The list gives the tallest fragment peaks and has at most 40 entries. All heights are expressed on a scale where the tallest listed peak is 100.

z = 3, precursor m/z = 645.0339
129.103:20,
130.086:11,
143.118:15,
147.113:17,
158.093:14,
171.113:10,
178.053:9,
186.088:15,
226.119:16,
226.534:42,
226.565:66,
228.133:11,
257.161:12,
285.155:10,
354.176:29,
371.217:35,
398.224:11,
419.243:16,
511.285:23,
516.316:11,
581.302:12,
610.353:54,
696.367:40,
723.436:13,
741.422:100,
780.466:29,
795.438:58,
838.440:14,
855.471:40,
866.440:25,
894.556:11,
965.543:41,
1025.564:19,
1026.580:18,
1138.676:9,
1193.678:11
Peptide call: NAPKADVVIGLNPQQLQK, probability 99%
Modified residues: none | Formula: C85H145N25O26 | Monoisotopic mass: 1932.0793 Da | Precursor mass error: +0.3 ppm
Ions assigned: y1+ at 147.113, y4+ at 516.316, y6+ at 741.422, y6++ at 371.217, y7+ at 855.471, y9+ at 1025.564, y10+ at 1138.676, b2+ at 186.088, b7+ at 696.367, b8+ at 795.438, b8++ at 398.224, b10+ at 965.543, y1-H2O+ at 129.103, y1-NH3+ at 130.086, y2-H2O+ at 257.161, y7-NH3+ at 838.440, a2+ at 158.093, IG-CO internal at 143.118, IG internal at 171.113, PQ internal at 226.119, LN internal at 228.133, GLN internal at 285.155, PQQ internal at 354.176, PKADV internal at 511.285, PKADVV internal at 610.353

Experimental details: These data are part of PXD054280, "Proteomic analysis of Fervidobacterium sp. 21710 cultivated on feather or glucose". Protein cleavage by trypsin. Instrument of acquisition: Orbitrap Exploris 480.